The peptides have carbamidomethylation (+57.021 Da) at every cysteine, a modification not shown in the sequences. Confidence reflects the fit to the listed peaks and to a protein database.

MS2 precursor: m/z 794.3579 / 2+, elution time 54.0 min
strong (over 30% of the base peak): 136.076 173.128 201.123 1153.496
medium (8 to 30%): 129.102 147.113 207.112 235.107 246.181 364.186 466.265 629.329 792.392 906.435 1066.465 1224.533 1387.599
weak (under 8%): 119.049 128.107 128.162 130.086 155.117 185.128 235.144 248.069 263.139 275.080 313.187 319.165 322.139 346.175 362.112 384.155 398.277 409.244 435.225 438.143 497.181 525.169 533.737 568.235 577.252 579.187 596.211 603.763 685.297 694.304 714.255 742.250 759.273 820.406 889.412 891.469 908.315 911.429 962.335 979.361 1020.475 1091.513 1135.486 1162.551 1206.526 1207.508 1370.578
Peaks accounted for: [(147.113, "y1"), (246.181, "y2"), (409.244, "y3"), (466.265, "y4"), (629.329, "y5"), (792.392, "y6"), (906.435, "y7"), (1066.465, "y8"), (533.737, "y8(2+)"), (1153.496, "y9"), (577.252, "y9(2+)"), (1224.533, "y10"), (1387.599, "y11"), (694.304, "y11(2+)"), (201.123, "b2"), (364.186, "b3"), (435.225, "b4"), (129.102, "y1-H2O"), (130.086, "y1-NH3"), (889.412, "y7-NH3"), (1135.486, "y9-H2O"), (1206.526, "y10-H2O"), (1207.508, "y10-NH3"), (603.763, "y10-H2O(2+)"), (1370.578, "y11-NH3"), (685.297, "y11-H2O(2+)"), (346.175, "b3-H2O"), (173.128, "a2"), (207.112, "int(YA-CO)"), (235.107, "int(YA)"), (235.144, "int(VY-CO)"), (248.069, "int(SC)"), (263.139, "int(VY)"), (275.080, "int(CN)"), (322.139, "int(YAS)"), (362.112, "int(SCN)"), (384.155, "int(YYG)"), (438.143, "int(CNY)"), (136.076, "imm. Y")]
Candidate: TVYASCNYYGYVK (secure, 99%)
PTMs: only the fixed ones
Formula: C73H102N16O22S
Theoretical neutral mass: 1586.7075 Da
Precursor error: -4.0 ppm
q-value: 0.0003
Species: Segatella baroniae
Residues the ladder does not order: T1-V2

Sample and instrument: Derived from Segatella baroniae B14. The sample: strain: B14; material: cells; medium: M2-B. The protease used was trypsin. Recorded with HCD fragmentation (instrument: Q Exactive HF).